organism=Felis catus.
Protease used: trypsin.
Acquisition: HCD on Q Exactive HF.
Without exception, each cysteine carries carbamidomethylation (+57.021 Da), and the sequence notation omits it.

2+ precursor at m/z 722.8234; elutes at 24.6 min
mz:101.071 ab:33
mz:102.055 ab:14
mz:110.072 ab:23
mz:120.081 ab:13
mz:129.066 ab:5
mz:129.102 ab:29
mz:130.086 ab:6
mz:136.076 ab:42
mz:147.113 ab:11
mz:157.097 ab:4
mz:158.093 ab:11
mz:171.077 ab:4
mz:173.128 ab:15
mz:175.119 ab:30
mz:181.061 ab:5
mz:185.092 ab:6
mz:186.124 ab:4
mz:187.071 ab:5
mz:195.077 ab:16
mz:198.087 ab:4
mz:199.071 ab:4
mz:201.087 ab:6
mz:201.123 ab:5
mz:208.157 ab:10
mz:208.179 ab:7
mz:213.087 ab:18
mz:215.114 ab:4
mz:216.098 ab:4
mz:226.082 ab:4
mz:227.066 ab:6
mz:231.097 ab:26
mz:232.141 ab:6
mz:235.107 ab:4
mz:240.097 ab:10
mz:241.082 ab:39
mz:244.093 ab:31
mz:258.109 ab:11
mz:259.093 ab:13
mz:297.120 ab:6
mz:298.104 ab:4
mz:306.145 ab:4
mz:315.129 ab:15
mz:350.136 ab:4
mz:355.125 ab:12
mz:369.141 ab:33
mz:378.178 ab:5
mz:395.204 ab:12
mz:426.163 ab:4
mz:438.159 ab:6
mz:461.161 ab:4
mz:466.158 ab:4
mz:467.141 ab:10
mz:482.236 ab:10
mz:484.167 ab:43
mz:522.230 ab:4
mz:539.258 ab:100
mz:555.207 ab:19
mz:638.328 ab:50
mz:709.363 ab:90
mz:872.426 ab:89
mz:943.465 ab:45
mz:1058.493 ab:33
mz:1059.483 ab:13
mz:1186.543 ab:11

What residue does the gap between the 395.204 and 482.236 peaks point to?
The gap equals 87.032 and corresponds to serine (S), which has a residue mass of 87.032.

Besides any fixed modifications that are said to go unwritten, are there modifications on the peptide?
No modifications to list.

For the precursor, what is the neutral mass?
1443.632 Da. Working: subtract the proton mass 1.00728 from the m/z, then multiply by 2.

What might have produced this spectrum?
* EEQDAYAVGSYGR, firm, 99%

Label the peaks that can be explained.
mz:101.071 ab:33 imm(Q)
mz:102.055 ab:14 a1
mz:110.072 ab:23 none
mz:120.081 ab:13 none
mz:129.066 ab:5 none
mz:129.102 ab:29 internal-VG-CO
mz:130.086 ab:6 none
mz:136.076 ab:42 imm(Y)
mz:147.113 ab:11 none
mz:157.097 ab:4 internal-VG
mz:158.093 ab:11 y1-NH3
mz:171.077 ab:4 none
mz:173.128 ab:15 none
mz:175.119 ab:30 y1
mz:181.061 ab:5 none
mz:185.092 ab:6 none
mz:186.124 ab:4 none
mz:187.071 ab:5 internal-DA
mz:195.077 ab:16 none
mz:198.087 ab:4 none
mz:199.071 ab:4 none
mz:201.087 ab:6 none
mz:201.123 ab:5 none
mz:208.157 ab:10 none
mz:208.179 ab:7 none
mz:213.087 ab:18 none
mz:215.114 ab:4 y2-NH3
mz:216.098 ab:4 internal-QD-CO
mz:226.082 ab:4 none
mz:227.066 ab:6 none
mz:231.097 ab:26 a2
mz:232.141 ab:6 y2
mz:235.107 ab:4 internal-AY
mz:240.097 ab:10 internal-EQ-H2O
mz:241.082 ab:39 b2-H2O
mz:244.093 ab:31 internal-QD
mz:258.109 ab:11 internal-EQ
mz:259.093 ab:13 b2
mz:297.120 ab:6 none
mz:298.104 ab:4 none
mz:306.145 ab:4 internal-AYA
mz:315.129 ab:15 internal-QDA
mz:350.136 ab:4 internal-DAY
mz:355.125 ab:12 none
mz:369.141 ab:33 b3-H2O
mz:378.178 ab:5 y3-NH3
mz:395.204 ab:12 y3
mz:426.163 ab:4 none
mz:438.159 ab:6 none
mz:461.161 ab:4 none
mz:466.158 ab:4 none
mz:467.141 ab:10 none
mz:482.236 ab:10 y4
mz:484.167 ab:43 b4-H2O
mz:522.230 ab:4 y5-NH3
mz:539.258 ab:100 y5
mz:555.207 ab:19 b5-H2O
mz:638.328 ab:50 y6
mz:709.363 ab:90 y7
mz:872.426 ab:89 y8
mz:943.465 ab:45 y9
mz:1058.493 ab:33 y10
mz:1059.483 ab:13 none
mz:1186.543 ab:11 y11